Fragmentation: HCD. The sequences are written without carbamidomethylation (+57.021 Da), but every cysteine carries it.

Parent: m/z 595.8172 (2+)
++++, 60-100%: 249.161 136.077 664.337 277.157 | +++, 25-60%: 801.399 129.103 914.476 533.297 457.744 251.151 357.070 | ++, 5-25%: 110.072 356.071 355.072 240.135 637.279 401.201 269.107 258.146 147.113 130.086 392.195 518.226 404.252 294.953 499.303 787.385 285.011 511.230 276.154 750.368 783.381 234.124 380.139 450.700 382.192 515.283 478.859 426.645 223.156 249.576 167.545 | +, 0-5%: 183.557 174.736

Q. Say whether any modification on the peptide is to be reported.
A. No, nothing to report.

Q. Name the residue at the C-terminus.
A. That is lysine (K).

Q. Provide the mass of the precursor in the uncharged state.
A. The calculation (m/z − 1.00728) × 2 returns 1189.620 Da.

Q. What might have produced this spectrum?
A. YLLHMEKEK (0.99)

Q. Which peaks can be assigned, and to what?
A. imm(H) 110.072, y1-H2O 129.103, y1-NH3 130.086, imm(Y) 136.077, y1 147.113, internal LH-CO 223.156, a2 249.161, internal LH 251.151, y2-H2O 258.146, internal HM 269.107, y2 276.154, b2 277.157, internal LHM 382.192, y6-H2O++ 392.195, y6++ 401.201, y3 404.252, y7++ 457.744, y4-H2O 515.283, y4 533.297, y5 664.337, y6-H2O 783.381, b6 787.385, y6 801.399, y7 914.476

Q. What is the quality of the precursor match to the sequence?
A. The deviation from the calculated m/z of 595.8155 is +2.8 ppm.

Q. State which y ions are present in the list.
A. y1, y2, y3, y4, y5, y6 and y7.